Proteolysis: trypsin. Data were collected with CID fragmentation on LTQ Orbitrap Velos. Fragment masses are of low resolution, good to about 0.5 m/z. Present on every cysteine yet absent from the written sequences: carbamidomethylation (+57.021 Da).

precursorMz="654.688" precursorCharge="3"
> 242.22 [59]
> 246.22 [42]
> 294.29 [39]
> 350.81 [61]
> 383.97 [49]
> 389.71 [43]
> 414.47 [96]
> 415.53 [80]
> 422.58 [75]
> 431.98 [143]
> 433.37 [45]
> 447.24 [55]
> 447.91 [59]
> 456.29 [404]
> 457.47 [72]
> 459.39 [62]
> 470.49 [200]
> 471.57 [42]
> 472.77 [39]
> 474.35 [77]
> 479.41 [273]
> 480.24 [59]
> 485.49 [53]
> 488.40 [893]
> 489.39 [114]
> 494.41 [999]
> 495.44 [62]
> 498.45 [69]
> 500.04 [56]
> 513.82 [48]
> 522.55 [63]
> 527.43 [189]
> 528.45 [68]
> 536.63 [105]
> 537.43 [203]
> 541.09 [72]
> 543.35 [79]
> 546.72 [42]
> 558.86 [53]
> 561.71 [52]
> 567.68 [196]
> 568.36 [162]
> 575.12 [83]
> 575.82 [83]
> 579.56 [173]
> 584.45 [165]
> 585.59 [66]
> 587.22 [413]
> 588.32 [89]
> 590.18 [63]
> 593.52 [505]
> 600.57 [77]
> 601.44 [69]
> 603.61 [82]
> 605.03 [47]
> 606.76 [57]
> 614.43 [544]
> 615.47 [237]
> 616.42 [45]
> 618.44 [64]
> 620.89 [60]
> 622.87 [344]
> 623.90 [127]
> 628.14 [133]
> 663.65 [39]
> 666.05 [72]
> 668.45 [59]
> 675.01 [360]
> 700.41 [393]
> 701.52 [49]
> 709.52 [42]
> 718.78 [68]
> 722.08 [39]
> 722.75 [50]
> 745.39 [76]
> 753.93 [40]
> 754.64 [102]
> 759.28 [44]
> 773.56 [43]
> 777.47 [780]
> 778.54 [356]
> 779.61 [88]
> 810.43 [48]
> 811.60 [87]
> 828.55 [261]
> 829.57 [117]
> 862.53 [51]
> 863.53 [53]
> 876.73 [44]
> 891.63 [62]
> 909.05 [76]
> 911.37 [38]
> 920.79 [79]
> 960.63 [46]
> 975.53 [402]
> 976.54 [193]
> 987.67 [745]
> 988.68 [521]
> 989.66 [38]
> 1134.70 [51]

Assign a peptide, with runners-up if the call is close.
RSSQGAIQM[Oxidation]PLYSAPIVK
Conf.: 99%
Next best: none close

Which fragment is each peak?
246.22 = y2, 456.29 = y4, 527.43 = y5, 614.43 = y6, 777.47 = y7, 987.67 = y9, 494.41 = y9++, 1134.70 = y10, 567.68 = y10++, 459.39 = b4, 587.22 = b6, 700.41 = b7, 828.55 = b8, 975.53 = b9, 488.40 = b9++, 536.63 = b10++, 593.52 = b11++, 675.01 = b12++, 753.93 = b14++, 810.43 = b8-H2O, 479.41 = b9-H2O++, 584.45 = b11-H2O++, 457.47 = y4 iso1, 528.45 = y5 iso1, 588.32 = b6 iso1, 615.47 = y6 iso1, 701.52 = b7 iso1, 778.54 = y7 iso1, 829.57 = b8 iso1, 976.54 = b9 iso1, 988.68 = y9 iso1

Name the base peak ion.
The m/z 494.41 peak is y9++, meaning the last 9 residues (PLYSAPIVK), charge 2+.